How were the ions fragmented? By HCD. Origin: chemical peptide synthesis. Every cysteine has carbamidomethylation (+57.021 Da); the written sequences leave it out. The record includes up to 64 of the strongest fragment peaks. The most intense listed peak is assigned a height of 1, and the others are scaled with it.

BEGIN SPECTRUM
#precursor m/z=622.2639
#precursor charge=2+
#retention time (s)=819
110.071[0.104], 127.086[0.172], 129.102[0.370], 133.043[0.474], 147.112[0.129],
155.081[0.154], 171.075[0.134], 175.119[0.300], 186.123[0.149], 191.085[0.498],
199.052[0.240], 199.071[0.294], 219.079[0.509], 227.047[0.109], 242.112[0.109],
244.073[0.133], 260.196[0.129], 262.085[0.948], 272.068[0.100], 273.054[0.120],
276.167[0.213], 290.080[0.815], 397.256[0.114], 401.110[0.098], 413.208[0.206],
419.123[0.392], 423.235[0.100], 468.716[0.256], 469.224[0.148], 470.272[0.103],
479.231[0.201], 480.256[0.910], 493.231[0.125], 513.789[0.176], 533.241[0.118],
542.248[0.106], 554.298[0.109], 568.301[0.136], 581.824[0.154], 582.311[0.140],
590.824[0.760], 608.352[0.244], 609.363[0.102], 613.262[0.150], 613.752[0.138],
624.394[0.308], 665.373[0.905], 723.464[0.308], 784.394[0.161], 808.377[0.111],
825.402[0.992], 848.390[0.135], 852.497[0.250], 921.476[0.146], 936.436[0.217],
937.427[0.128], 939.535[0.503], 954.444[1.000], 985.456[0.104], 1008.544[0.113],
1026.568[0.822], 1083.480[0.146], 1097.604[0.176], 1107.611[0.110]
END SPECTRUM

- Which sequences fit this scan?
  CEECGKGFTR (prob. 99%)

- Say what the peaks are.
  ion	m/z
y8+	954.44
y7+	825.40
a2+	262.09
y4+	480.26
y6+	665.37
b2+	290.08
a1+	133.04
b3+	419.12
y1+	175.12
y5+	608.35
y8-H2O+	936.44
y2+	276.17
y7++	413.21
p-H2O++	613.26
int. GK	186.12
y9+	1083.48
p-NH3++	613.75
y8-NH3+	937.43
y9-H2O++	533.24
y7-NH3+	808.38
y9++	542.25
b2-H2O+	272.07
y3+	423.24
b3-H2O+	401.11

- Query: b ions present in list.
  b2 and b3.

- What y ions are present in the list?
  y1, y2, y3, y4, y5, y6, y7, y8 and y9.